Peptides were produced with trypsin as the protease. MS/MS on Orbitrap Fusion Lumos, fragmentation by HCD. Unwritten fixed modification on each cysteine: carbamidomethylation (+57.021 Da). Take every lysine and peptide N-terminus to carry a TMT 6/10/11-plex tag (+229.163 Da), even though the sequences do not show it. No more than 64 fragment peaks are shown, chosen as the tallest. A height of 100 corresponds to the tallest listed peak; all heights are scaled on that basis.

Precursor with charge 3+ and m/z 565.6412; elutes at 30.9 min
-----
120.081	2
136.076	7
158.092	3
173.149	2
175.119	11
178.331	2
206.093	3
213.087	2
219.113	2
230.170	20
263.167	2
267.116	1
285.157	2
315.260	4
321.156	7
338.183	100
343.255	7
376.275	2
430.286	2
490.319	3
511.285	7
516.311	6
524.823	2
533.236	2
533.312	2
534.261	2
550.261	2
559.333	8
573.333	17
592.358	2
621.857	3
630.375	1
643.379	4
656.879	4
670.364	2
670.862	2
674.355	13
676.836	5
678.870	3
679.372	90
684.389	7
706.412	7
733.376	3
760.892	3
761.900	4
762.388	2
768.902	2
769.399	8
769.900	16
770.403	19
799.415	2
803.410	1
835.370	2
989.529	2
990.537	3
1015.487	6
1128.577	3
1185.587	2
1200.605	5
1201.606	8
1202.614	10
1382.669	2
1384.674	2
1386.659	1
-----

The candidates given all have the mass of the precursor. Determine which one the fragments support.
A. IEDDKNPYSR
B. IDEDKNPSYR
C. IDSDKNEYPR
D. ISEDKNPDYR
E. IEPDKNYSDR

Answer D: ISEDKNPDYR.

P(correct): 0.99
Ions assigned: 175.119 -> y1; 338.183 -> y2; 550.261 -> y4; 511.285 -> y6(2+); 676.836 -> y9(2+); 343.255 -> b1; 430.286 -> b2; 559.333 -> b3; 674.355 -> b4; 516.311 -> b5(2+); 573.333 -> b6(2+); 621.857 -> b7(2+); 679.372 -> b8(2+); 158.092 -> y1-NH3; 321.156 -> y2-NH3; 533.236 -> y4-NH3; 670.364 -> b8-H2O(2+); 670.862 -> b8-NH3(2+); 315.260 -> a1; 213.087 -> int(PD); 684.389 -> int(DKNP); 136.076 -> immonium Y; 230.170 -> intact tag